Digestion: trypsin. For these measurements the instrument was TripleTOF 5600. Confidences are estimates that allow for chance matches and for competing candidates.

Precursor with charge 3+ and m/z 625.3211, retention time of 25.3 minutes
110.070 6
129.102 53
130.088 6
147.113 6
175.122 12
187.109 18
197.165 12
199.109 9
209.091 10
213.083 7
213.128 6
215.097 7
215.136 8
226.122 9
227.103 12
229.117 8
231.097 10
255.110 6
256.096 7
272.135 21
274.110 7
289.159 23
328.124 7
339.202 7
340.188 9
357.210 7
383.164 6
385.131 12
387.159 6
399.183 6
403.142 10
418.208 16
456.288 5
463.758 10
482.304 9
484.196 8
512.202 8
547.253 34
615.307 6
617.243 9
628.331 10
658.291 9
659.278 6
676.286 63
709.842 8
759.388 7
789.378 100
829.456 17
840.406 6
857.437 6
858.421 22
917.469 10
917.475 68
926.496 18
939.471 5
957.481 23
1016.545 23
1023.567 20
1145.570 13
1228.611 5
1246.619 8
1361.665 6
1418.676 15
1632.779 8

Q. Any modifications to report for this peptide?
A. None to report.

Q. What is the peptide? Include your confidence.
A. KLDVGDTEVKLEEENR [99%]

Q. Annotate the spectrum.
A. 175.122: y1 | 289.159: y2 | 418.208: y3 | 547.253: y4 | 676.286: y5 | 789.378: y6 | 917.469: y7 | 1016.545: y8 | 1145.570: y9 | 1246.619: y10 | 1361.665: y11 | 1418.676: y12 | 709.842: y12(2+) | 759.388: y13(2+) | 1632.779: y14 | 357.210: b3 | 456.288: b4 | 628.331: b6 | 858.421: b8 | 957.481: b9 | 272.135: y2-NH3 | 658.291: y5-H2O | 1228.611: y10-H2O | 615.307: y10-NH3(2+) | 339.202: b3-H2O | 340.188: b3-NH3 | 840.406: b8-H2O | 939.471: b9-H2O | 229.117: int LD | 231.097: int TE

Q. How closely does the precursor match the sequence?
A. The theoretical m/z is 625.3216, which gives an error of -0.8 ppm.

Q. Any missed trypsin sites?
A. 2 skipped, after K1 and K10.

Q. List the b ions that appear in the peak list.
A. b3, b4, b6, b8 and b9.